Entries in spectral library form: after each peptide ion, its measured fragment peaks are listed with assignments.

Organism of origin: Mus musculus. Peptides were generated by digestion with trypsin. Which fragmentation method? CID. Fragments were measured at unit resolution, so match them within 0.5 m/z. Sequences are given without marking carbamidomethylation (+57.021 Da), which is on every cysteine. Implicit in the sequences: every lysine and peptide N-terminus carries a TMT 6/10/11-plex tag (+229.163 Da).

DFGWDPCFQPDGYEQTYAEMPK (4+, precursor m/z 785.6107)
473.2, 1000 y2
889.9, 586
879.9, 498 y13++
846.2, 475
879.1, 426
850.2, 340 b5
1268.8, 337 b19++
691.9, 331 b9++
474.2, 218 y2 iso1
533.1, 177
627.9, 175 b8++
582.3, 169
851.2, 160 b5 iso1
943.7, 117 y14++
773.5, 107 y11++
735.2, 106 b4
764.3, 105 y11-H2O++
1154.3, 100
803.2, 95
604.2, 91 y3
1382.3, 88 b9 or b21++
1286.3, 77
1160.0, 75
909.6, 66
1107.2, 66 b7
1155.2, 63
1285.3, 63
843.8, 62
804.2, 61
586.7, 58
1383.3, 57
733.1, 53
776.6, 52
648.0, 51
534.1, 50
237.3, 46
734.2, 43
1017.2, 43
1087.0, 42 b16++
736.1, 41 b4 iso1
376.2, 40 y1
1168.6, 39
1108.2, 38 b7 iso1
1204.5, 38
770.5, 37
554.1, 35
643.2, 34
1025.2, 34
472.0, 33
840.2, 32
1254.3, 32 b8
475.1, 31
1334.8, 31
1287.4, 28
745.0, 28
707.8, 28
870.3, 28
715.1, 27
629.0, 27
577.3, 27
1159.1, 26
1384.3, 25
826.6, 24
605.1, 24 y3 iso1
Probability: 0.99

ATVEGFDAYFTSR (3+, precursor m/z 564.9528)
510.6, 1000 b8++ or y4
592.3, 541 b9++
716.4, 427 b11++
553.0, 328
673.2, 297 y5
665.8, 264 b10++
507.9, 260
363.2, 172 y3
417.7, 168 b6++
534.8, 153
262.2, 134 y2
558.9, 129 parent-H2O+++
687.3, 128 b5
489.3, 125
475.2, 123 b7++
1020.5, 114 b8
490.4, 102
750.9, 99 b12-H2O++
859.3, 98 y7
744.3, 95 y6
555.8, 83
855.4, 72
547.0, 69
501.5, 69
376.3, 66
630.3, 65 b4
622.3, 64
430.0, 63
583.3, 60
621.2, 57
532.5, 55 y9++
458.4, 54
753.3, 52
379.9, 50
543.1, 47
759.9, 47 b12++
834.4, 45 b6
949.4, 44 b7
640.3, 41
674.3, 40 y5 iso1
544.5, 39
274.3, 37
557.4, 36
639.3, 36
372.9, 28 y6++
377.3, 27
656.8, 27
509.7, 26
337.3, 25
503.8, 24 y8++
492.4, 24
707.3, 23
320.2, 23
549.6, 22
854.4, 22
466.2, 22
723.2, 22
449.2, 21
655.2, 20
752.3, 20
569.5, 20
403.8, 19
344.2, 19
175.2, 18 y1
Probability: 0.99

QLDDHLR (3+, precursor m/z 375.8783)
340.7, 1000
270.8, 784 y4++
370.1, 718 parent-H2O+++
586.3, 401 b3
546.5, 242
213.3, 203 y3++ or y5-H2O+++
205.4, 198
288.4, 195 y2
358.1, 188 b1
261.9, 162 y4-H2O++
359.3, 160
253.2, 100
701.3, 99 b4
364.0, 94
540.3, 90 y4
366.9, 82
405.8, 78
425.3, 78 y3
419.9, 78 b5++
471.4, 72 b2
369.5, 70
587.3, 62 b3 iso1
371.2, 57
175.2, 56 y1
344.3, 49
485.2, 49
340.0, 48
355.1, 48
531.8, 46
230.3, 40
655.2, 35 y5
323.6, 34
328.2, 32 y5++
271.7, 31
341.7, 31
585.5, 31
248.3, 30
538.4, 26
350.0, 25
361.5, 25
331.3, 23
476.3, 22 b6++
233.9, 22
396.9, 20
312.3, 19
110.2, 18
448.8, 18
310.9, 18
231.3, 18
472.3, 18 b2 iso1
439.8, 17
517.7, 16
541.4, 15 y4 iso1
702.4, 15 b4 iso1
334.7, 14
410.9, 13
545.8, 13
319.5, 12
547.5, 12
518.3, 12
301.7, 12
293.9, 11
235.3, 11
488.4, 11
Probability: 0.99

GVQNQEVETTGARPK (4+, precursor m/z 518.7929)
594.3, 1000 y9++
483.7, 834 b7-H2O++
544.8, 754 y8++
443.3, 679 b6++
509.9, 677
658.8, 535
492.9, 513 b7++
378.6, 352
881.4, 308
497.6, 259
434.8, 213
480.3, 206 y7++
379.4, 205 y5++
514.2, 192 b3
649.5, 186 b10-H2O++
601.4, 153
533.9, 139
396.6, 136 y9+++
503.0, 122
429.8, 107 y6++
585.3, 93 y9-H2O++
782.1, 92
314.8, 86
473.2, 78 y2
323.1, 77
281.0, 75
482.2, 73
535.8, 70
386.2, 69 b2
505.7, 68
885.1, 67
465.2, 67
607.7, 59
557.2, 58
476.3, 58
483.1, 53
370.3, 53
508.7, 52
510.8, 49
628.1, 47
487.0, 44
350.6, 42
255.1, 40
586.1, 39
439.6, 38
722.4, 36
756.2, 35
640.4, 33
658.0, 33
492.2, 33
723.3, 31
426.3, 30
331.2, 28
390.6, 28
504.3, 27
706.0, 26
528.1, 26
650.5, 24
496.4, 24
272.1, 24
500.9, 23
511.8, 22
512.8, 22
783.3, 22
Probability: 0.99

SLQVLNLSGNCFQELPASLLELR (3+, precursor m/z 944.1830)
898.4, 1000 y8
910.7, 783 b14++
967.4, 667 b15++
899.6, 477 y8 iso1
1329.3, 260
997.5, 207 b7
770.4, 202 b5
1011.4, 173 y9
1208.2, 171
902.1, 166
1066.3, 140
1142.7, 138
1032.6, 135
1272.4, 132 b21++
1051.2, 121 b17++
1141.6, 112 b9
995.0, 110
959.1, 109
998.6, 104 b7 iso1
708.3, 102 y12++ or b11++
1012.3, 100 y9 iso1
530.3, 99 y4
958.1, 98 b15-H2O++
657.3, 93 b4
1084.5, 92 b8
917.9, 91 y16++
679.2, 80
957.0, 79
417.2, 76 y3
846.0, 74 b13++
730.2, 73 y6
709.0, 69
1140.4, 69 y10
884.3, 65 b6
1933.7, 64
1085.5, 61
1163.2, 58
1164.3, 57
771.4, 56 b5 iso1
1268.6, 55 y11
558.3, 55 b3
1416.6, 53
932.9, 52
874.2, 51
1276.4, 51
726.5, 50
1089.5, 49
889.1, 46
837.4, 44
1207.3, 43
491.2, 43
1133.6, 42
578.2, 41
1562.6, 41 b12
823.0, 41
908.6, 41
643.3, 40 y5
885.4, 38 b6 iso1
1050.2, 37
1415.6, 36
731.2, 35 y6 iso1
663.0, 34
929.6, 34
905.6, 34
Probability: 0.99